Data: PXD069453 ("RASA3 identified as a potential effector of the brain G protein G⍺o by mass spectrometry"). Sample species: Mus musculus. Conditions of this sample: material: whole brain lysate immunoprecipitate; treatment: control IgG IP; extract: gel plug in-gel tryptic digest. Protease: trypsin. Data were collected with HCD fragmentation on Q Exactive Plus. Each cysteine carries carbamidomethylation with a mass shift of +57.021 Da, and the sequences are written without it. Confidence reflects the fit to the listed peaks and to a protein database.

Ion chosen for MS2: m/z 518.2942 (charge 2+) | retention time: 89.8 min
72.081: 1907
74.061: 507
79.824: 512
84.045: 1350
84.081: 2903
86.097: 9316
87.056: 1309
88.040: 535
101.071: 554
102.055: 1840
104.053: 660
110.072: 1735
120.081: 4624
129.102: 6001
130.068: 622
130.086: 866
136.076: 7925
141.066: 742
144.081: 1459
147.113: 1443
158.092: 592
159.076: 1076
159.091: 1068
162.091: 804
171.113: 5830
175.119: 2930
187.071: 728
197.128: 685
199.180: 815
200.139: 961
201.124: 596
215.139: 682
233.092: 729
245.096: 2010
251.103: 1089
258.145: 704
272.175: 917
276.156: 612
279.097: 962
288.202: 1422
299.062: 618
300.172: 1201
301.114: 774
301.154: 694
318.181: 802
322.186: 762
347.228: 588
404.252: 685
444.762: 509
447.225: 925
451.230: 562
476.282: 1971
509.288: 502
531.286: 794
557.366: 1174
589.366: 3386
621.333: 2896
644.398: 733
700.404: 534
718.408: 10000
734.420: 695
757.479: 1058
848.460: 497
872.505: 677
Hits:
1. (ac)-FKELSTLR | moderate, 70%
2. FK(ac)ELSTLR | very low, 15%
The peaks do not settle the modification site.
Source protein: Spectrin alpha chain, non-erythrocytic 1 (Sptan1, P16546); Species: Mus musculus; Measured neutral mass: 1034.574 Da
Peaks accounted for (top candidate): immonium T = 74.061, immonium E-H2O = 84.045, immonium K-NH3 = 84.081, immonium L/I = 86.097, immonium E = 102.055, immonium F = 120.081, y1-NH3 = 158.092, a1 = 162.091, y1 = 175.119, y2 = 288.202, b2-H2O = 300.172, b2-NH3 = 301.154, b2 = 318.181, b3 = 447.225, y4 = 476.282, prec-H2O++ = 509.288, y5 = 589.366, y6-H2O = 700.404, y6 = 718.408